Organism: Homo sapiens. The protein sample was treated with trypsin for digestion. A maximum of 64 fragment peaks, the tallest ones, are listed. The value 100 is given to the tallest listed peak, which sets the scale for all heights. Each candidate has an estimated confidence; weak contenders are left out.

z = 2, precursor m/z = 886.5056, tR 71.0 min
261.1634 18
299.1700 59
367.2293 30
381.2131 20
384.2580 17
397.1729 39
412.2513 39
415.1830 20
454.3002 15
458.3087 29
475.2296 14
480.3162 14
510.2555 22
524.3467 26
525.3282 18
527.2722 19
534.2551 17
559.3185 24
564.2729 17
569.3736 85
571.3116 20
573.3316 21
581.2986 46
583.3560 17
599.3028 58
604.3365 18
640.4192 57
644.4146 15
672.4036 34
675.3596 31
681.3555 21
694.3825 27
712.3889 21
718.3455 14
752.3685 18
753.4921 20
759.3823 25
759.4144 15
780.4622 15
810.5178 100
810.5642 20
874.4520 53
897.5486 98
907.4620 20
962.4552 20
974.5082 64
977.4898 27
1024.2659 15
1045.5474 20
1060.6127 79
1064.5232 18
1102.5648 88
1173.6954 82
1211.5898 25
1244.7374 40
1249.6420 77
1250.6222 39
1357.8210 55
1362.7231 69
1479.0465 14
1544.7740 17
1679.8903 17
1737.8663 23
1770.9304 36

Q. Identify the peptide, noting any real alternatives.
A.
#1 EEGVLALYSGIAPALLR 99%

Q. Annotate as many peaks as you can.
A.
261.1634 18 none
299.1700 59 none
367.2293 30 none
381.2131 20 none
384.2580 17 y3-NH3
397.1729 39 b4-H2O
412.2513 39 none
415.1830 20 b4
454.3002 15 none
458.3087 29 none
475.2296 14 none
480.3162 14 none
510.2555 22 b5-H2O
524.3467 26 none
525.3282 18 none
527.2722 19 none
534.2551 17 none
559.3185 24 none
564.2729 17 none
569.3736 85 y5
571.3116 20 a6
573.3316 21 none
581.2986 46 b6-H2O
583.3560 17 none
599.3028 58 b6
604.3365 18 none
640.4192 57 y6
644.4146 15 none
672.4036 34 none
675.3596 31 none
681.3555 21 none
694.3825 27 b7-H2O
712.3889 21 b7
718.3455 14 none
752.3685 18 none
753.4921 20 y7
759.3823 25 none
759.4144 15 none
780.4622 15 none
810.5178 100 y8
810.5642 20 none
874.4520 53 none
897.5486 98 y9
907.4620 20 none
962.4552 20 none
974.5082 64 none
977.4898 27 none
1024.2659 15 none
1045.5474 20 none
1060.6127 79 y10
1064.5232 18 none
1102.5648 88 none
1173.6954 82 y11
1211.5898 25 none
1244.7374 40 y12
1249.6420 77 none
1250.6222 39 none
1357.8210 55 y13
1362.7231 69 none
1479.0465 14 none
1544.7740 17 none
1679.8903 17 none
1737.8663 23 none
1770.9304 36 none

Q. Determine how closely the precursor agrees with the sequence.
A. A theoretical m/z of 886.5013 puts the error at +4.9 ppm.